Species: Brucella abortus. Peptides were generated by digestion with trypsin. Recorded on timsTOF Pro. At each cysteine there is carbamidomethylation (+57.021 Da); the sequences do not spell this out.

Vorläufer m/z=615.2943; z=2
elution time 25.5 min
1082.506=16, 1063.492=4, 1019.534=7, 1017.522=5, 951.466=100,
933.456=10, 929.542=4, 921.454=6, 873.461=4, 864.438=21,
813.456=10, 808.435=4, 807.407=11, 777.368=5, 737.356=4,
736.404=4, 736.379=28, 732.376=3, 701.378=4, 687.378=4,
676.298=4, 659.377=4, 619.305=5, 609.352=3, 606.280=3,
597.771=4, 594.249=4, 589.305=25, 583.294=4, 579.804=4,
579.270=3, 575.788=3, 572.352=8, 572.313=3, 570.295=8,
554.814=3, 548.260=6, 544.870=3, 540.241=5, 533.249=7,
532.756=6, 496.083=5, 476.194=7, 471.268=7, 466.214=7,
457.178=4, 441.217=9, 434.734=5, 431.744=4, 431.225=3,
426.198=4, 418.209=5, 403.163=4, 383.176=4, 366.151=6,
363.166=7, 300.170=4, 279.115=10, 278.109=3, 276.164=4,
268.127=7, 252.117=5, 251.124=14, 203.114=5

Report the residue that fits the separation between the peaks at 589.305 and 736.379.
The peaks are 147.074 apart, matching phenylalanine (F) with residue mass 147.068.

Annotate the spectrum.
y2 276.16, y5 589.31, y6 736.38, y7 807.41, y8 864.44, y9 951.47, y10 1082.51, b2 279.12, b3 366.15, y9-H2O 933.46, y10-H2O++ 532.76, y10-NH3++ 533.25, b5-H2O 476.19, a2 251.12, precursor-H2O++ 606.28, int. SGAF 363.17

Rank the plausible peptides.
FMSGAFNQATR
Confidence: almost certain, 99%
Not ruled out: none close
Probable second peptide in the scan: LVGM(ox)IQTPAQR (2+, m/z 615.34): y4 471.27, y5 572.31, y7 813.46, y9 1017.52